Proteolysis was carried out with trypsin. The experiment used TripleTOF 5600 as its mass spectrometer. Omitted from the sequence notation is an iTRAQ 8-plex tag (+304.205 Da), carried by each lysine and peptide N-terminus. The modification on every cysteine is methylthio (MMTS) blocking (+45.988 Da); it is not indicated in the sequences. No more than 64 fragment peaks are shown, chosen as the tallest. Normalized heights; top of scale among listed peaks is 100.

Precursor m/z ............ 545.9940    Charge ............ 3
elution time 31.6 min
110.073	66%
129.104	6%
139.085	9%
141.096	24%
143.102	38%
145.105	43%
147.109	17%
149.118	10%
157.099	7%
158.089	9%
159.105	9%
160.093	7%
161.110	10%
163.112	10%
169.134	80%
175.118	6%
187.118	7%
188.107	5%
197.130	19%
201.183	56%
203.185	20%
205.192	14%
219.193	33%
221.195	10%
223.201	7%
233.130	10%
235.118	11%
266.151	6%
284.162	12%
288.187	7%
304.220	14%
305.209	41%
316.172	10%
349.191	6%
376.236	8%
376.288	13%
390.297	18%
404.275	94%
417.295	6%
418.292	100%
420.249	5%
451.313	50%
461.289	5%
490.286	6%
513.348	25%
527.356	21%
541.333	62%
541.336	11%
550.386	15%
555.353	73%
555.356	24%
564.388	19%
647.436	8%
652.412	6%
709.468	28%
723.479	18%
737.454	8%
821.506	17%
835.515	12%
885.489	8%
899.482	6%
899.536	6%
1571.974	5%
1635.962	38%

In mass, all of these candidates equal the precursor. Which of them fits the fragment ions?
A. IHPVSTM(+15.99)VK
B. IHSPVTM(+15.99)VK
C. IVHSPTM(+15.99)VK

Candidate A: IHPVSTM(+15.99)VK.

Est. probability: 0.99
Ions assigned: [(110.073, "immonium H"), (305.209, "whole tag"), (376.236, "b4 2+"), (390.297, "a1"), (418.292, "b1"), (451.313, "y1"), (527.356, "a2"), (550.386, "y2"), (555.356, "b2"), (652.412, "b3"), (885.489, "y5"), (1635.962, "prec")]